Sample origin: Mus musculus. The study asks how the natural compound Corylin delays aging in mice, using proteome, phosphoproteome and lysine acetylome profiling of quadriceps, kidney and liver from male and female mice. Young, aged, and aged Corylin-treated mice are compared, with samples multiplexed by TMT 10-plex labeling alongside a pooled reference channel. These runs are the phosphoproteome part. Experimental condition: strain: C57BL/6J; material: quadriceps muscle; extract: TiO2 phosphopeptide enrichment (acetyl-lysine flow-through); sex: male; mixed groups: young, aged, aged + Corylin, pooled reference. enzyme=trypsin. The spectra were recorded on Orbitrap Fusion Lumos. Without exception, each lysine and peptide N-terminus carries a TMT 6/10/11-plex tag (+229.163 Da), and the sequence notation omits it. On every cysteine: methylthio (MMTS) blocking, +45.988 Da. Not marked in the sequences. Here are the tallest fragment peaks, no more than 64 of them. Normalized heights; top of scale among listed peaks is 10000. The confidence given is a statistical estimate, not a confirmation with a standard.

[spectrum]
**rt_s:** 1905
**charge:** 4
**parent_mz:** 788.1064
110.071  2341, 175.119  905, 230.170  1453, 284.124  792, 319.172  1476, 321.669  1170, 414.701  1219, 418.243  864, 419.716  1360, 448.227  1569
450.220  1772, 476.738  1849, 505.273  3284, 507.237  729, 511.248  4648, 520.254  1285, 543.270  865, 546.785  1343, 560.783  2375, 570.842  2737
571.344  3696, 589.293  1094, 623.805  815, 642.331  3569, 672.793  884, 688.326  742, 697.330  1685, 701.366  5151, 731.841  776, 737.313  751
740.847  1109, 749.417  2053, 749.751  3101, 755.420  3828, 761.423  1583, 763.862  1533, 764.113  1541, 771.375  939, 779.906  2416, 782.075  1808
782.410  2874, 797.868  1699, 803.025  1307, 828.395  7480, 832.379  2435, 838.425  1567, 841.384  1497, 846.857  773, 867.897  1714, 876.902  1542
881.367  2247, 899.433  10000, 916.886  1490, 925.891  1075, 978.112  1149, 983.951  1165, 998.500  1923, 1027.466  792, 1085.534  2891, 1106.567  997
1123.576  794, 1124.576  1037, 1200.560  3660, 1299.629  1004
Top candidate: TSPADHGGS(ph)VGSESGGSAVDSVAGEHSVSGR - good, 95%
Modified residues: phosphorylation on S9
Formula: C120[13C]4H199N39[15N]O54P
Calculated monoisotopic mass: 3148.3897 Da
Bonds covered: 16 of 30
Source protein: E3 ubiquitin-protein ligase UBR4 (Ubr4, A2AN08)
Protein's organism: Mus musculus
Observed mass: 3148.396 Da
Labelled peaks: {"899.433": "y9", "828.395": "y8", "701.366": "b5", "511.248": "b9-H3PO4^2+", "1200.560": "y12", "642.331": "y6", "505.273": "y5", "1085.534": "y11", "560.783": "b10-H3PO4^2+", "110.071": "H immonium", "881.367": "b17-H2O^2+", "998.500": "y10", "476.738": "b8^2+", "450.220": "y9^2+", "797.868": "b16-H3PO4^2+", "697.330": "b13-H3PO4^2+", "448.227": "b7^2+", "838.425": "b6", "876.902": "b18-H3PO4^2+", "841.384": "b17-H3PO4^2+", "916.886": "b18-H2O^2+", "319.172": "y3", "230.170": "cleaved tag", "419.716": "b6^2+", "414.701": "y8^2+", "321.669": "y6^2+", "983.951": "b20-H3PO4^2+", "740.847": "b14-H3PO4^2+", "589.293": "b11-H3PO4^2+", "925.891": "b18^2+", "1299.629": "y13", "771.375": "y7", "175.119": "y1", "672.793": "b12-H2O^2+", "543.270": "y11^2+", "284.124": "internal PAD", "1027.466": "b21-H3PO4^2+", "846.857": "b16^2+", "737.313": "b13-H2O^2+"}